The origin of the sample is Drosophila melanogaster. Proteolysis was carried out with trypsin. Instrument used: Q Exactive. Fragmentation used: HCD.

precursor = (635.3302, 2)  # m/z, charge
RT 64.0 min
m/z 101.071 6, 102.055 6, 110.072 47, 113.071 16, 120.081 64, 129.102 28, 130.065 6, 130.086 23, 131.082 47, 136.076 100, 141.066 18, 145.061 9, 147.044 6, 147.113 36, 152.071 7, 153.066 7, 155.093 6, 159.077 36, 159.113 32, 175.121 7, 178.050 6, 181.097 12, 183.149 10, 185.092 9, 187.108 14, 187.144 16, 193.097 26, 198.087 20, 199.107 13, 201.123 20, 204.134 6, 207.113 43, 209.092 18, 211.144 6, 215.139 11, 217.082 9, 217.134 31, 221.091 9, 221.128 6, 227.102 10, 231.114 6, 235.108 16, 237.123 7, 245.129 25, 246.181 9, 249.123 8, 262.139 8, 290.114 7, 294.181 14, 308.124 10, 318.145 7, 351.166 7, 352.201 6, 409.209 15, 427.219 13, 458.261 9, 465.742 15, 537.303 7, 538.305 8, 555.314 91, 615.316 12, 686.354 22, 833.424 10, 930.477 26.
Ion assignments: {"147.113": "y_1 +K", "262.139": "y_2 +D", "458.261": "y_4 +PV", "555.314": "y_5 +P", "686.354": "y_6 +M", "833.424": "y_7 +F", "930.477": "y_8 +P", "465.742": "y_8^2", "227.102": "b_2 +EP", "129.102": "y_1-18", "130.086": "y_1-17", "537.303": "y_5-18", "209.092": "b_2-18", "102.055": "a_1", "199.107": "a_2", "294.181": "internal-PPV", "409.209": "internal-PPVD", "120.081": "F immonium"}
Top hit: EPIPFMPPVDK, almost certain
Chemical formula: C60H92N12O16S | Calculated mass: 1268.6475 Da | Mass error: -1.3 ppm | Intensity explained: 36% | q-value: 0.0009